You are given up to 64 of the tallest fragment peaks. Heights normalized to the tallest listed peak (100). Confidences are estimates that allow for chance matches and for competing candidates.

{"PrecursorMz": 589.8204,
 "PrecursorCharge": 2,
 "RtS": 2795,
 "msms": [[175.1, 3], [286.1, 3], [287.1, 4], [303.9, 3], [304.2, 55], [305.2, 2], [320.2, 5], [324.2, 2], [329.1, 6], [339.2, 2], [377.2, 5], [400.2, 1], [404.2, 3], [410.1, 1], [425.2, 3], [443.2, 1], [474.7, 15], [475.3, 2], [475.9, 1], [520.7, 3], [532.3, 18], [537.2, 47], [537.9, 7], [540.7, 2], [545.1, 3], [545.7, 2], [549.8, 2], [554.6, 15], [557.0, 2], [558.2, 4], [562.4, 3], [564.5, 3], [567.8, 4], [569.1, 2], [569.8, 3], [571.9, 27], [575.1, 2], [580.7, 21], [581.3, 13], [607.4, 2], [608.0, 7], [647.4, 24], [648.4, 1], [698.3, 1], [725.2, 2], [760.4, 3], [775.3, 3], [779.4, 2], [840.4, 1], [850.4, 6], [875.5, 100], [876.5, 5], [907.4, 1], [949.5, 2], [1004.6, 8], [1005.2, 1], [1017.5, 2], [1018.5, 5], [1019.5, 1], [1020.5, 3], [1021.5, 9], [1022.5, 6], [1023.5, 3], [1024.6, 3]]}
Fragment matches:
y1+: 175.1
y2-H2O+: 286.1
y2-NH3+: 287.1
y2+: 304.2
b1+: 404.2
y4+ or b2+: 532.3
prec-H2O++: 580.7
b3+ or y5+: 647.4
b4+: 760.4
y6+: 775.3
b5+: 875.5
b5+ 13C: 876.5
b6+: 1004.6
Suggested sequence: [TMTpro]-VQDIDER
Reliability: almost certain, 98%
Precursor mass error: -0.1 ppm
Explained intensity: 50%
Bonds covered: 4 of 6
Source protein: Cytochrome bc1 complex Rieske iron-sulfur subunit (KY5_2134c, A0A291Q6B9)
Protein's organism: Streptomyces formicae
Measured neutral mass: 1177.626 Da
Order taken from the database: Q2-I4

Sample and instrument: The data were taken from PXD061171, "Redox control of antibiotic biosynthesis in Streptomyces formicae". The sample material stems from Streptomyces formicae. Sample conditions: material: whole-cell biomass; medium: SFM agar; time: 5 days growth. Peptides were produced with trypsin as the protease. Tandem mass spectra were obtained on Orbitrap Eclipse by means of CID fragmentation. MS2 resolution: low (0.5 m/z tolerance).